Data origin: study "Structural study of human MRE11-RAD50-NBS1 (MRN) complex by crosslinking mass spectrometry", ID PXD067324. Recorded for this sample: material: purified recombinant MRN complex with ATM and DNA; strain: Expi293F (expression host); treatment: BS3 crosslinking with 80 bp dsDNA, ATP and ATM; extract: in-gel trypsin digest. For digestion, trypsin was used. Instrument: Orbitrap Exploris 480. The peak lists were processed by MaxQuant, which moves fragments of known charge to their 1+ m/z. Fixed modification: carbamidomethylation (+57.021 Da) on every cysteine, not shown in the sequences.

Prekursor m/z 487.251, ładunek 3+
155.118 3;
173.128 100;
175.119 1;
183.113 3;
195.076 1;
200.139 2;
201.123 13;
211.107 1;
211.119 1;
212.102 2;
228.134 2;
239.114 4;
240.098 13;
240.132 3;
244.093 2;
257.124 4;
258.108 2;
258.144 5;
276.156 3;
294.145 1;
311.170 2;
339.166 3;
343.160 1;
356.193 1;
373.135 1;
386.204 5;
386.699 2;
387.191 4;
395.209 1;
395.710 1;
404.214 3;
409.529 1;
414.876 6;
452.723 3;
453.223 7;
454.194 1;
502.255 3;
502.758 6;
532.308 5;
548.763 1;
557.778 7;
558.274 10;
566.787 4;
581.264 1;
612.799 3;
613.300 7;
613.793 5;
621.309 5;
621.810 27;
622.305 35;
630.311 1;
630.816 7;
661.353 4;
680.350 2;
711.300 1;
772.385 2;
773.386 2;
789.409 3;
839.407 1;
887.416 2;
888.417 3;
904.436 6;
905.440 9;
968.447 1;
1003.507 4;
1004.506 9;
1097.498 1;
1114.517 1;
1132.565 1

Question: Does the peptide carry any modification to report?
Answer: Yes. Modification list: deamidation on N6.

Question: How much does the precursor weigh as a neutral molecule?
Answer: Take the m/z, subtract 1.00728, multiply what remains by 3, and you get 1458.731 Da.

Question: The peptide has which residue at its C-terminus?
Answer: K, lysine.

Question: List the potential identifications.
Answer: TVQQVN[Deamidated]QEKQEK (very high, 98%)

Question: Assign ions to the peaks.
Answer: 173.128 is a2+ | 240.098 is int QE-H2O | 201.123 is b2+ | 558.274 is y9-NH3++ isotope | 557.778 is y9-NH3++ | 904.436 is y7+ | 621.309 is y10-H2O++ | 532.308 is y4+ | 258.144 is y2-H2O+ | 386.204 is y3-H2O+ | 257.124 is int QQ | 1003.507 is y8+ | 387.191 is y3-NH3+ | 661.353 is y5+ | 183.113 is b2-H2O+ | 404.214 is y3+ | 276.156 is y2+ | 502.255 is y8++ | 452.723 is y7++ | 789.409 is y6+ | 228.134 is int VQ | 200.139 is int VQ-CO | 887.416 is y7-NH3+ | 311.170 is b3-H2O+ | 244.093 is int N[Deamidated]Q | 386.699 is y6-NH3++ | 772.385 is y6-NH3+ | 258.108 is int QE | 630.311 is y10++ | 356.193 is int VQQ | 373.135 is int N[Deamidated]QE | 343.160 is int QVN[Deamidated] | 395.209 is y6++

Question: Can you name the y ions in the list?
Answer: y2, y3, y4, y5, y6, y7, y8 and y10.

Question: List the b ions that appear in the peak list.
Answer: b2.